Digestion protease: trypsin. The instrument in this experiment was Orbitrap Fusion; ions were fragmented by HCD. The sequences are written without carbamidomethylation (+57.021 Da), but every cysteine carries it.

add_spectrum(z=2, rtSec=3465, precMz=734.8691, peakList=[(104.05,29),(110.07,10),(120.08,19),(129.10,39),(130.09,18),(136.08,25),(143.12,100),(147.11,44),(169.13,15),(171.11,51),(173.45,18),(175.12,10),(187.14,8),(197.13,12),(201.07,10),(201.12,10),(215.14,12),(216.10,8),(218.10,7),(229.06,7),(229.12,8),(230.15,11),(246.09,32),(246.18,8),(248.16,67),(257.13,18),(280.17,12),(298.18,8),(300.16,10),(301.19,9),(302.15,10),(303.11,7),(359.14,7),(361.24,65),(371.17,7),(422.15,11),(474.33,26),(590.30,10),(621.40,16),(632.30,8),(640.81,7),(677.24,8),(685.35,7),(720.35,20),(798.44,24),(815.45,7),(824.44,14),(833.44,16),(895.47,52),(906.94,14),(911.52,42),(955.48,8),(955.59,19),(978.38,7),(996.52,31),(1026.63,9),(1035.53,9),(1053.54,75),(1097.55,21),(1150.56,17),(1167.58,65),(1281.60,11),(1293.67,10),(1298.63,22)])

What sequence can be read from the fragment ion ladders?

Given a precursor m/z of 734.8691 and a charge of 2+, the neutral mass equals 1467.724 Da.

y series, read from the C-terminus, starting from water plus a proton (19.018):
y1 147.11: +128.09 = K
y2 248.16: +101.05 = T
y3 361.24: +113.08 = L/I
y4 474.33: +113.09 = L/I
y5 621.40: +147.07 = F
y7 895.47: +274.07 = maybe C(+57.02) + N; order not shown
y8 996.52: +101.05 = T
y9 1053.54: +57.02 = G
y10 1167.58: +114.04 = N
y11 1298.63: +131.05 = M
Final y -> MH+: 170.10 = maybe A + V, or G + L/I; order not shown

The b ladder begins at 1.007 (a proton) and is read from the N-terminus:
b2 171.11: +170.10 = maybe A + V, or G + L/I; order not shown
b3 302.15: +131.04 = M

Sequence with mass gaps: (170.10 Da)MNGT(274.07 Da)FLLTK. Any L could be I.

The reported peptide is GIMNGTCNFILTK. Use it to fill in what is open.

170.10 = GI (calculated 170.106)
274.07 = C[Carbamidomethyl]N (calculated 274.074)
Total: 1467.721 Da calculated, 1467.724 Da from the precursor.

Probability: 0.99
Fragment matches: 147.11 is y1; 248.16 is y2; 361.24 is y3; 474.33 is y4; 621.40 is y5; 895.47 is y7; 996.52 is y8; 1053.54 is y9; 1167.58 is y10; 1298.63 is y11; 171.11 is b2; 302.15 is b3; 129.10 is y1-H2O; 130.09 is y1-NH3; 230.15 is y2-H2O; 1035.53 is y9-H2O; 1150.56 is y10-NH3; 1281.60 is y11-NH3; 640.81 is y11-H2O 2+; 978.38 is b9-NH3; 143.12 is a2; 187.14 is int LT-CO; 197.13 is int LT-H2O; 215.14 is int LT; 218.10 is int MN-CO; 246.09 is int MN; 303.11 is int MNG; 422.15 is int CNF; 104.05 is M immonium; 120.08 is F immonium
Probable second peptide in the scan: AGIAKEDILPVTYINSSADVK, charge 3, m/z 735.40; its peaks: 246.18 is y2; 685.35 is b7; 720.35 is y7; 798.44 is b8; 833.44 is y8; 911.52 is b9; 1097.55 is y10; 1293.67 is y12